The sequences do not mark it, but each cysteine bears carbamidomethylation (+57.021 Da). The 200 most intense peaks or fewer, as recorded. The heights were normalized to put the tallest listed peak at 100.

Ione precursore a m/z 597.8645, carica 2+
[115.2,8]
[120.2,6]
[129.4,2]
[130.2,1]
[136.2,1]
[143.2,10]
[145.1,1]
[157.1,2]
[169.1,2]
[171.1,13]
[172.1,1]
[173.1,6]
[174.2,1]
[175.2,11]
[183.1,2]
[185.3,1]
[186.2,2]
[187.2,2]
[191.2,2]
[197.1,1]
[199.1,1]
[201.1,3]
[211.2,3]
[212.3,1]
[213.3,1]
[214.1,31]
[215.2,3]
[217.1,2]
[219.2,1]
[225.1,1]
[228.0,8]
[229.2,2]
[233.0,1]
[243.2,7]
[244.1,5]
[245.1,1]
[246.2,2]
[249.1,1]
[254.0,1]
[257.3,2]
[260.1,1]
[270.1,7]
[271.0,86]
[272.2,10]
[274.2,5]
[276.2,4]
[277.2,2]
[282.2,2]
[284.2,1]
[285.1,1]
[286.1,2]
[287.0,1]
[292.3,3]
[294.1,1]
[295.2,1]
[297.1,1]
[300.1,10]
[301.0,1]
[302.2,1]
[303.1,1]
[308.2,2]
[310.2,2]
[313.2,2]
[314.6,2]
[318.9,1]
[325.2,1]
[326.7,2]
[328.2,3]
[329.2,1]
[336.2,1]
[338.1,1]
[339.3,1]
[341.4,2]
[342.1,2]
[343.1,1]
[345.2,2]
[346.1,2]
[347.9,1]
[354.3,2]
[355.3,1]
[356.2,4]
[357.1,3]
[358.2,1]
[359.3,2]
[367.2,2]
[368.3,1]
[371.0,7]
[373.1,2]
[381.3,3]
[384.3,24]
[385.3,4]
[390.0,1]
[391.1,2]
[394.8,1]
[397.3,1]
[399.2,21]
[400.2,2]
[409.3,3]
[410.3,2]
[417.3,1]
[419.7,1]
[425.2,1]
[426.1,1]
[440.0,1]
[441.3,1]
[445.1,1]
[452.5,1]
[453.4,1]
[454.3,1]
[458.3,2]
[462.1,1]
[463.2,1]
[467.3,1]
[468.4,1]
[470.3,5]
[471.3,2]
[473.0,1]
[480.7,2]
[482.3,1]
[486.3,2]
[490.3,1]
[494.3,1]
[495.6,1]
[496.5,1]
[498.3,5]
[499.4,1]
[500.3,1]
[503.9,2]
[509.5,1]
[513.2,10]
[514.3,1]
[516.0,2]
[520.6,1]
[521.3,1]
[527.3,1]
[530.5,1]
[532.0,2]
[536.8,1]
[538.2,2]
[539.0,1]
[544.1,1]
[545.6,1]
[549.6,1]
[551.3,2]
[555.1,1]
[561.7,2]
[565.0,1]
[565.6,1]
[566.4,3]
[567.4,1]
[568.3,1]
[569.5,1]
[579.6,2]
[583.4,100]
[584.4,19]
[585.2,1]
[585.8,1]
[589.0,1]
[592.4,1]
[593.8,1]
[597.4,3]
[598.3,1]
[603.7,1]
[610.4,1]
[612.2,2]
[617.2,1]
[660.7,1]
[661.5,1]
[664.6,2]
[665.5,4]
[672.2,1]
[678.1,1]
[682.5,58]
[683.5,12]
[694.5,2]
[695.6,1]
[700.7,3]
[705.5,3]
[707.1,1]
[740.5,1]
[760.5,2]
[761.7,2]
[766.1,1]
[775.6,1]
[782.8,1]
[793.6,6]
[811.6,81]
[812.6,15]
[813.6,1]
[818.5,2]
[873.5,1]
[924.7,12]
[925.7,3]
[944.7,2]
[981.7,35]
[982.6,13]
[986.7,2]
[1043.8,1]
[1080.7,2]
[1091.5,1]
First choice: [Carbamyl]-AVGLEVPLVVR
P(correct): 0.90
Not ruled out: nothing close
Formula: C54H95N15O15
Bond coverage: 8 of 10
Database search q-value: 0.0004
Order not shown by the fragments: P7-V9
Marked peaks:
- b_1, 115.2
- y_1-H2O, 157.1
- y_1, 175.2
- a_2, 186.2
- b_2, 214.1
- a_3, 243.2
- b_3, 271.0
- y_2, 274.2
- y_5++, 292.3
- b_4, 384.3
- b_4 isotope, 385.3
- b_5, 513.2
- b_5 isotope, 514.3
- y_5-NH3, 566.4
- y_5-NH3 isotope, 567.4
- y_5, 583.4
- y_5 isotope, 584.4
- y_6-NH3, 665.5
- y_6, 682.5
- y_6 isotope, 683.5
- y_7-H2O, 793.6
- y_7, 811.6
- y_7 isotope, 812.6
- y_8, 924.7
- y_8 isotope, 925.7
- y_9, 981.7
- y_9 isotope, 982.6

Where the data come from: This one is from Methylorubrum extorquens PA1. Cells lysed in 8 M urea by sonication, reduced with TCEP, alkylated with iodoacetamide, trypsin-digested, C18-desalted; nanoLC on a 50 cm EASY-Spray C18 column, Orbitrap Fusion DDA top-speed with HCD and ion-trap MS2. Conditions of this sample: strain: PA1; material: bacterial cells. The proteins had been digested by trypsin. How were the spectra acquired? On Orbitrap Fusion, using HCD. Fragments were measured at unit resolution, so match them within 0.5 m/z.